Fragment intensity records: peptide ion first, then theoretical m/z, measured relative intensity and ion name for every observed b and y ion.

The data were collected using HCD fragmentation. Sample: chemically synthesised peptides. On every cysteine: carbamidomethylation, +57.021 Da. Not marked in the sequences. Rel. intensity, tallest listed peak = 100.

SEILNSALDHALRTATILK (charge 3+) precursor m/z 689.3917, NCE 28
{812.4625, 100} [y15^2+];
{869.0045, 96} [y16^2+];
{217.0819, 47} [b2];
{755.4410, 44} [y14^2+];
{925.5466, 42} [y17^2+];
{330.1660, 35} [b3];
{711.9250, 19} [y13^2+];
{562.3510, 12} [y10^2+];
{676.4064, 11} [y12^2+];
{147.1128, 8} [y1];
{443.2500, 7} [b4];
{260.1969, 5} [y2];
{960.5311, 5} [b18^2+];
{619.8644, 4} [y11^2+];
{187.1441, 3} [y3^2+];
{903.9891, 3} [b17^2+]

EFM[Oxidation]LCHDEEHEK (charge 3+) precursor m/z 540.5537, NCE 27
{598.7537, 100} [y9^2+];
{672.2714, 68} [y10^2+];
{542.2116, 68} [y8^2+];
{462.1963, 21} [y7^2+];
{786.3264, 9} [y6];
{923.3854, 8} [y7];
{745.8056, 7} [y11^2+];
{147.1128, 6} [y1];
{671.2995, 6} [y5];
{276.1554, 6} [y2];
{413.2143, 4} [y3];
{737.2741, 4} [b11^2+];
{277.1183, 2} [b2];
{393.6669, 2} [y6^2+];
{424.1537, 2} [b3];
{336.1534, 1} [y5^2+];
{1083.4160, 1} [y8]

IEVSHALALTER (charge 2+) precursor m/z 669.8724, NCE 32
{773.4516, 100} [y7];
{243.1339, 68} [b2];
{455.7589, 60} [y8^2+];
{702.4145, 59} [y6];
{997.5425, 49} [y9];
{548.8091, 45} [y10^2+];
{910.5105, 42} [y8];
{175.1190, 39} [y1];
{589.3304, 33} [y5];
{499.2749, 32} [y9^2+];
{1096.6110, 18} [y10];
{637.3304, 18} [b6];
{613.3304, 17} [y11^2+];
{566.2933, 12} [b5];
{518.2933, 11} [y4];
{518.2953, 11} [b10^2+];
{342.2024, 9} [b3];
{405.2092, 8} [y3];
{429.2344, 6} [b4];
{750.4145, 6} [b7];
{821.4516, 5} [b8];
{1225.6536, 3} [y11];
{411.2294, 3} [b8^2+];
{304.1616, 3} [y2]

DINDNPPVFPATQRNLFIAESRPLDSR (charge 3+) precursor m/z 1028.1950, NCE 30
{262.1510, 100} [y2];
{1411.2170, 31} [b25^2+];
{415.7276, 9} [y7^2+];
{1256.1770, 7} [y22^2+];
{1248.6351, 6} [b22^2+];
{1207.6506, 5} [y21^2+];
{229.1183, 5} [b2];
{572.2311, 4} [b5];
{1036.0558, 4} [y18^2+];
{458.1881, 4} [b4];
{175.1190, 4} [y1];
{587.3148, 3} [y5];
{343.1612, 3} [b3];
{1353.7035, 2} [b24^2+];
{1030.5276, 2} [y9];
{1109.5900, 2} [y19^2+];
{1313.1985, 1} [y23^2+];
{669.2839, 1} [b6];
{759.4072, 1} [y13^2+];
{865.4050, 1} [b8];
{572.3094, 1} [y10^2+];
{372.2116, 1} [y6^2+];
{515.7675, 1} [y9^2+];
{830.4479, 1} [y7]

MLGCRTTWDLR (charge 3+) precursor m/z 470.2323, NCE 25
{582.7826, 100} [y9^2+];
{639.3246, 48} [y10^2+];
{288.2030, 25} [y2];
{245.1318, 7} [b2];
{554.2719, 3} [y8^2+];
{589.3093, 2} [y4];
{175.1190, 1} [y1];
{403.2299, 1} [y3];
{690.3569, 1} [y5];
{791.4046, 1} [y6];
{561.2469, 1} [b9^2+];
{474.2565, 1} [y7^2+];
{302.1533, 1} [b3];
{820.3804, 1} [b7];
{410.6938, 1} [b7^2+];
{360.1700, 1} [b6^2+];
{295.1583, 1} [y4^2+]